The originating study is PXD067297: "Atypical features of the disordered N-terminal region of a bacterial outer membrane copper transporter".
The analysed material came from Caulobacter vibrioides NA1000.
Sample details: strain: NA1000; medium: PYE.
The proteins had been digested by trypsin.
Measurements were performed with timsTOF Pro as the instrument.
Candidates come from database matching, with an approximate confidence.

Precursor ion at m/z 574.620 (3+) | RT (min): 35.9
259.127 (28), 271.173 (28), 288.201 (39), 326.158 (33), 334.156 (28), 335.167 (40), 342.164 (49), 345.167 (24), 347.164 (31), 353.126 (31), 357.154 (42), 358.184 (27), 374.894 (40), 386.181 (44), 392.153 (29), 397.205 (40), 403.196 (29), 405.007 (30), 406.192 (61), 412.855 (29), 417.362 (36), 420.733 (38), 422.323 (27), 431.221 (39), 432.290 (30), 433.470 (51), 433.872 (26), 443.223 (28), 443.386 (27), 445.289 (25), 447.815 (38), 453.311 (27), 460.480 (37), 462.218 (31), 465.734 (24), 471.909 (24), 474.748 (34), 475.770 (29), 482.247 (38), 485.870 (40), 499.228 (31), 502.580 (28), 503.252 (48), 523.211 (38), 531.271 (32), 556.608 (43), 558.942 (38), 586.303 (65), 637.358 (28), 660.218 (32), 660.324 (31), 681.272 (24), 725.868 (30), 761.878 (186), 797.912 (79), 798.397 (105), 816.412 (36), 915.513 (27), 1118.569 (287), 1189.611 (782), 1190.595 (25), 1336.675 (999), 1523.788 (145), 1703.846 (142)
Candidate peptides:
1. GAAWFAGFGRPNNAGTK - 90%
Calculated monoisotopic mass: 1720.8434 Da
Bond coverage: 5 of 16
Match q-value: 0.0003
Observed mass: 1720.838 Da
Order not shown by the fragments: G1-A3, A6-G7, F8-P11, N12-K17
Annotation:
259.127 28 ?
271.173 28 ?
288.201 39 ?
326.158 33 ?
334.156 28 internal WF
335.167 40 ?
342.164 49 ?
345.167 24 ?
347.164 31 ?
353.126 31 ?
357.154 42 ?
358.184 27 a4
374.894 40 ?
386.181 44 b4
392.153 29 ?
397.205 40 ?
403.196 29 ?
405.007 30 ?
406.192 61 ?
412.855 29 ?
417.362 36 ?
420.733 38 ?
422.323 27 ?
431.221 39 ?
432.290 30 ?
433.470 51 ?
433.872 26 ?
443.223 28 ?
443.386 27 ?
445.289 25 ?
447.815 38 ?
453.311 27 ?
460.480 37 ?
462.218 31 ?
465.734 24 ?
471.909 24 ?
474.748 34 ?
475.770 29 ?
482.247 38 internal RPNN
485.870 40 ?
499.228 31 ?
502.580 28 ?
503.252 48 ?
523.211 38 ?
531.271 32 y10²⁺
556.608 43 ?
558.942 38 ?
586.303 65 y6-H2O
637.358 28 ?
660.218 32 ?
660.324 31 y13-NH3²⁺
681.272 24 ?
725.868 30 ?
761.878 186 y14²⁺
797.912 79 ?
798.397 105 ?
816.412 36 ?
915.513 27 ?
1118.569 287 b11
1189.611 782 y12
1190.595 25 ?
1336.675 999 y13
1523.788 145 ?
1703.846 142 ?